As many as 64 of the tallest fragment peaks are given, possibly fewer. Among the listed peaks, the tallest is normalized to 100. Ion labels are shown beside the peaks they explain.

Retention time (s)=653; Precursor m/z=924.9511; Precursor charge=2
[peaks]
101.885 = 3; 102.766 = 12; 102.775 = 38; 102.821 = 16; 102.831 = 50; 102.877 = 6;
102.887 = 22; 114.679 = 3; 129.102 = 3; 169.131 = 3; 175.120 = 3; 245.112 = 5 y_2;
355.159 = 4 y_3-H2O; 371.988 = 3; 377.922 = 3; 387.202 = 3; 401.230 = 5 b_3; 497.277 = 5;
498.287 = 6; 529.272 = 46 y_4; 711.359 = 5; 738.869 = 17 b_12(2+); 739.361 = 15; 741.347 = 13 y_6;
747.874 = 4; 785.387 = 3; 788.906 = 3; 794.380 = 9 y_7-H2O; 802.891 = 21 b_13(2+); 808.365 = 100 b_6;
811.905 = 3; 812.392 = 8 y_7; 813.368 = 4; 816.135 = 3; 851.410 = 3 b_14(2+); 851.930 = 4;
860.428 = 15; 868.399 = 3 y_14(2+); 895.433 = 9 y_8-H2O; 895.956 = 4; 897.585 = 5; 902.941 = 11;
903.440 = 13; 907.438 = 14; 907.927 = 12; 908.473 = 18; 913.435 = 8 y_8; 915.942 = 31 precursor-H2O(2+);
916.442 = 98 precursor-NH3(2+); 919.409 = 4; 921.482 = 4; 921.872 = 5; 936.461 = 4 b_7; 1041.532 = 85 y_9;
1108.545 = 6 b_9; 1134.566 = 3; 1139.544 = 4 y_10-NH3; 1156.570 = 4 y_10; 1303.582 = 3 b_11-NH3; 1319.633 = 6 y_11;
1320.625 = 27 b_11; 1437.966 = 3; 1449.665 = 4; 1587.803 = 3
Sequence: LMREYDKTAPDRQPE
Confidence: 0.99
Lower-ranked matches: none
Error: +2.2 ppm | Intensity explained: 60% | Bonds covered: 12 of 14 | Measured neutral mass: 1847.888 Da

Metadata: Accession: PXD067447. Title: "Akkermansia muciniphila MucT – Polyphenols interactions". Organism(s): Akkermansia muciniphila ATCC BAA-835. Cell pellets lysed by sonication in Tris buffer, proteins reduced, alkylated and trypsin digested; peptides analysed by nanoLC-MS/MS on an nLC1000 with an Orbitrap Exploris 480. Experimental condition: strain: MucT (ATCC BAA-835); material: cells; medium: basal medium; treatment: vehicle control; time: 21 h. Proteolytic enzyme: trypsin. The mass spectrometer used was Orbitrap Exploris 480, with HCD as the fragmentation method.